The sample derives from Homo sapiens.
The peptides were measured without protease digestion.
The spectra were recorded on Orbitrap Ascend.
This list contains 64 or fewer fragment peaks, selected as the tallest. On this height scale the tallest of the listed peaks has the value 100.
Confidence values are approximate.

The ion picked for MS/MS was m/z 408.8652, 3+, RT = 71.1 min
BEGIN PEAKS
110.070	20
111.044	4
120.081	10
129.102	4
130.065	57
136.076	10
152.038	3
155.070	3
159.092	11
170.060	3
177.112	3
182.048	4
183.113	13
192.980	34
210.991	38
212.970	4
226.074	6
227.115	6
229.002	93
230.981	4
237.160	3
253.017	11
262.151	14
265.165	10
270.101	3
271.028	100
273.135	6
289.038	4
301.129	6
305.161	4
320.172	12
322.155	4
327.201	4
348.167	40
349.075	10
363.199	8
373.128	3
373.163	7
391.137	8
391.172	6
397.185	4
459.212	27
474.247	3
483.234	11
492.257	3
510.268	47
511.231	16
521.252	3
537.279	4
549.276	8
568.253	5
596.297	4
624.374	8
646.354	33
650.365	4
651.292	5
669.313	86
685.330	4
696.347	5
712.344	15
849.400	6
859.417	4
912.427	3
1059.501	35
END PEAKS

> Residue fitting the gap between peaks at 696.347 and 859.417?
The difference is 163.070, which corresponds to tyrosine (Y), residue mass 163.063.

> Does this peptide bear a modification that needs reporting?
No, nothing to report.

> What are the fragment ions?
[(110.07, "immonium H"), (120.08, "immonium F"), (136.08, "immonium Y"), (159.09, "immonium W"), (305.16, "y_2-NH3"), (348.17, "b_3-H2O"), (492.26, "y_4-H2O"), (510.27, "y_4"), (511.23, "b_4-H2O"), (521.25, "b_8-H2O(2+)"), (696.35, "y_5"), (859.42, "y_6"), (1059.50, "b_8")]

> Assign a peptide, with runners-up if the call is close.
EVHYWTSRF
Assignment confidence: 99%

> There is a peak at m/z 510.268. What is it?
m/z 510.268, ion y_4, the last 4 residues (TSRF), charge 1+.

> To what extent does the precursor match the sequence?
The mass error is +1.2 ppm, as the calculated m/z is 408.8647.

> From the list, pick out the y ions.
y4, y5 and y6.